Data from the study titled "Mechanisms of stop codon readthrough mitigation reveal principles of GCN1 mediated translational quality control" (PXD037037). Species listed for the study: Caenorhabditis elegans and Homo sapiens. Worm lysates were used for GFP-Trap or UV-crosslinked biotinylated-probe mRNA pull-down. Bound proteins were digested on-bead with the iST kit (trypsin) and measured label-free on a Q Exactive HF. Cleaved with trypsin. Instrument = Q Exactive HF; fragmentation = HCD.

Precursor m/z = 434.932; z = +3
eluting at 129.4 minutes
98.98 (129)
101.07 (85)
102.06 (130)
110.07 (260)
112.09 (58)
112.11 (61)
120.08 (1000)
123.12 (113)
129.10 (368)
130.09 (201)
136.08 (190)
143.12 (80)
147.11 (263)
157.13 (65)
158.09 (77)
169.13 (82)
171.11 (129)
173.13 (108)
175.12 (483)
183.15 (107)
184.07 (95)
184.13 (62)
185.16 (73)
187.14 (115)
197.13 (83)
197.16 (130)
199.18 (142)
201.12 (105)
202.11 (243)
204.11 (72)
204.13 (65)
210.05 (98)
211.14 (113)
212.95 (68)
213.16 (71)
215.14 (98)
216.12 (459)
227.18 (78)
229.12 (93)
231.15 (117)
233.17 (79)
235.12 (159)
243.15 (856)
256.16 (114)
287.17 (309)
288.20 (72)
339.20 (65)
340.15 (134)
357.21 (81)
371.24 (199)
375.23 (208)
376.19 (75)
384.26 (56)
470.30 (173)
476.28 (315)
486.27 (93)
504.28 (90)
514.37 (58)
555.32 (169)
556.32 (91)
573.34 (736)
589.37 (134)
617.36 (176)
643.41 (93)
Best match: KLDIFLPTSIR
Estimated confidence: 99%
Calculated monoisotopic mass: 1301.7707 Da
Bond coverage: 8 of 10
Organism: Caenorhabditis elegans
Neutral mass: 1301.774 Da
Matched peaks: 112.09 [imm R-NH3], 120.08 [imm F], 158.09 [y1-NH3], 175.12 [y1], 287.17 [y5 2+], 288.20 [y2], 339.20 [b3-H2O], 357.21 [b3], 375.23 [y3], 376.19 [internal DIF], 470.30 [b4], 476.28 [y4], 555.32 [y5-H2O], 556.32 [y5-NH3], 573.34 [y5], 589.37 [a5], 617.36 [b5]